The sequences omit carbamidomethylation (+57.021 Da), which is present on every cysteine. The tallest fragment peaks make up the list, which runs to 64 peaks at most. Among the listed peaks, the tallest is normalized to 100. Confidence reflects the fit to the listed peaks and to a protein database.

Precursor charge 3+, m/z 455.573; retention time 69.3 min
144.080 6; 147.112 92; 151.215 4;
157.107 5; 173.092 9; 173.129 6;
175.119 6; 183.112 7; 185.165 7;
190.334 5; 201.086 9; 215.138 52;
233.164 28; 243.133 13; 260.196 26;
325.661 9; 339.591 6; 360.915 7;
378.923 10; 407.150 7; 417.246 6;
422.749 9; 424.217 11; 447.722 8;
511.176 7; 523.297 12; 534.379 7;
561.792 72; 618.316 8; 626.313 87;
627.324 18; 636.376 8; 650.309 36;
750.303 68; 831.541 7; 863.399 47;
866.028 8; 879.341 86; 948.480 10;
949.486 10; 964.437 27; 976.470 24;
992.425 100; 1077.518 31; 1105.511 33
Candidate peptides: {"IEYDRGEELIK": 0.99}
PTMs: none
Formula: C60H97N15O21
Bond coverage: 6 of 10
Protein: LysR family transcriptional regulator (B9G79_13235, A0A1Z3NAF6)
Organism: Bdellovibrio bacteriovorus
Explained peaks: y1 = 147.112; a2 = 215.138; b2 = 243.133; y2 = 260.196; y7(2+) = 422.749; y9(2+) = 561.792; y10(2+) = 626.313; a8 = 964.437; b8 = 992.425; a9 = 1077.518; b9 = 1105.511

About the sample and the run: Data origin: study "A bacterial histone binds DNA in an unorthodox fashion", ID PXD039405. Experimental condition: organism: Bdellovibrio bacteriovorus; material: cells; extract: whole cell extract; method: Q Exactive, HCD, 120 min gradient. The digest was prepared with trypsin. Peptide fragmentation: HCD.